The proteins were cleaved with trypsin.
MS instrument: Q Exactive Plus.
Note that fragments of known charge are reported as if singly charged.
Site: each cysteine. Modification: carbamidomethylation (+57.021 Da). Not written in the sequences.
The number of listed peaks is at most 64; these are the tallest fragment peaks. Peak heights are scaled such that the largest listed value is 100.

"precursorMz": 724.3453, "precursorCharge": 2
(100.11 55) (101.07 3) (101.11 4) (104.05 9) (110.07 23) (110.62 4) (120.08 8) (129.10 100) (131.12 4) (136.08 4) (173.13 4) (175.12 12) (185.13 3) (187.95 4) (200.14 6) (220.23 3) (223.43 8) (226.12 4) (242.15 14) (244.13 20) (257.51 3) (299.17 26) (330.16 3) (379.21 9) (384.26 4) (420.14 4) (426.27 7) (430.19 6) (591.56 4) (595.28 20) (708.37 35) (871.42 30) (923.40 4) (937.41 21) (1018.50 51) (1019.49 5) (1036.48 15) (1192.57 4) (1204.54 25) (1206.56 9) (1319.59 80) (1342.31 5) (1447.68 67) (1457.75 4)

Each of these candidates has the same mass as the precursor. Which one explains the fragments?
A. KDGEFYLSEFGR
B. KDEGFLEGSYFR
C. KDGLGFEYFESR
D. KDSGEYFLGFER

Best fit: A
Matched ions (b and y): 9 for A, 7 for B, 4 for C and 4 for D.

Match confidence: firm, 99%
Fragment matches:
  1319.59 y11
  1447.68 precursor
  1018.50 y8
  708.37 y6
  871.42 y7
  595.28 y5
  244.13 b2
  175.12 y1
  379.21 y3
  120.08 imm. F
  430.19 b4
  226.12 b2-H2O
  923.40 b8-NH3
  101.11 a1
  136.08 imm. Y